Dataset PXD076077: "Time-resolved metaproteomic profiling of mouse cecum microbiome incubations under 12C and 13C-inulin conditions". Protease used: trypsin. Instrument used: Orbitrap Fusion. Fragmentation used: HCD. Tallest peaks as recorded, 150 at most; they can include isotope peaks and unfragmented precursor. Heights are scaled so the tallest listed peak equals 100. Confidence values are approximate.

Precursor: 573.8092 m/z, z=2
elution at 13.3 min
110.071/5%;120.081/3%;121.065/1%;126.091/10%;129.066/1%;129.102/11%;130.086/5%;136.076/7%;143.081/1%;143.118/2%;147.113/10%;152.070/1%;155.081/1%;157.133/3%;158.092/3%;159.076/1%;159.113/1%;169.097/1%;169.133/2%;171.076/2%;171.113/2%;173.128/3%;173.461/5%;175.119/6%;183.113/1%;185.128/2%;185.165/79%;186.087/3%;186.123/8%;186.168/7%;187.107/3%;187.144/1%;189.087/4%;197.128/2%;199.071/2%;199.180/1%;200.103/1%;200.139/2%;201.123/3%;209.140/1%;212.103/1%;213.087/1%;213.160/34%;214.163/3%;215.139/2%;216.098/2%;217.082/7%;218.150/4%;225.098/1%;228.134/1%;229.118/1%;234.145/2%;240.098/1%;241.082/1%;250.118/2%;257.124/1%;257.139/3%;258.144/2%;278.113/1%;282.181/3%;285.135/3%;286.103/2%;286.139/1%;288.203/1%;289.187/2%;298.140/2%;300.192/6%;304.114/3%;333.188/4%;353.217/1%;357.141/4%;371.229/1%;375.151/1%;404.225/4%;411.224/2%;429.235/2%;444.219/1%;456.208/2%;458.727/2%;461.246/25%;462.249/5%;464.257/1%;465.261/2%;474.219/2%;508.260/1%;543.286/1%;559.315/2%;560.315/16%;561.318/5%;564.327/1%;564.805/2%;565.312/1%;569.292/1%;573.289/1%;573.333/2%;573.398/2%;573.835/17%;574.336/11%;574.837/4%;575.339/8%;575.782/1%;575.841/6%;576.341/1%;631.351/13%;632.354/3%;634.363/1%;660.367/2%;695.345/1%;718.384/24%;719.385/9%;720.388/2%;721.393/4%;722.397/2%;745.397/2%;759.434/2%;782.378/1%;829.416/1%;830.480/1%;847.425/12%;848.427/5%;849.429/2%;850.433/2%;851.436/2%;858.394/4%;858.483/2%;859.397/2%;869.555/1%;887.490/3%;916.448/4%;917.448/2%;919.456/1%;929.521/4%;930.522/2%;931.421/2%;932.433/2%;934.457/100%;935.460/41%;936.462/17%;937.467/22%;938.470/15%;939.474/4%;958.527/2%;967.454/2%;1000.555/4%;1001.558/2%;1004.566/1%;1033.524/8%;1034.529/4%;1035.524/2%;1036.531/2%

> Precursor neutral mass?
Using (m/z − 1.00728) × 2, the mass is 1145.604 Da.

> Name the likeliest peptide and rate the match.
IVSESAVGAGTR
Confidence: confident

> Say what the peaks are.
129.066 internal GA | 143.118 internal AV-CO | 158.092 y1-NH3 | 159.076 internal SA | 159.113 internal VS-CO | 169.097 internal VS-H2O | 171.113 internal AV | 175.119 y1 | 185.165 a2 | 186.087 internal GAG | 186.168 a2 isotope | 187.107 internal VS | 189.087 internal SE-CO | 199.071 internal SE-H2O | 213.160 b2 | 214.163 b2 isotope | 217.082 internal SE | 228.134 internal AVG | 258.144 internal SAV | 282.181 b3-H2O | 286.103 internal SES-H2O | 300.192 b3 | 304.114 internal SES | 333.188 y3 | 375.151 internal SESA | 404.225 y4 | 411.224 b4-H2O | 429.235 b4 | 444.219 y5-NH3 | 458.727 y10-H2O²⁺ | 461.246 y5 | 462.249 y5 isotope | 508.260 y11-H2O²⁺ | 543.286 y6-NH3 | 560.315 y6 | 561.318 y6 isotope | 564.805 prec-H2O²⁺ | 569.292 b6-H2O | 631.351 y7 | 632.354 y7 isotope | 718.384 y8 | 719.385 y8 isotope | 720.388 y8 2nd isotope | 829.416 y9-H2O | 847.425 y9 | 848.427 y9 isotope | 849.429 y9 2nd isotope | 916.448 y10-H2O | 917.448 y10-H2O isotope | 934.457 y10 | 935.460 y10 isotope | 936.462 y10 2nd isotope | 1033.524 y11 | 1034.529 y11 isotope | 1035.524 y11 2nd isotope | 1036.531 y11 3rd isotope

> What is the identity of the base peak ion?
For m/z 934.457, the assignment is y10: the last 10 residues (SESAVGAGTR), charge 1+.

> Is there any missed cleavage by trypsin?
Count: 0.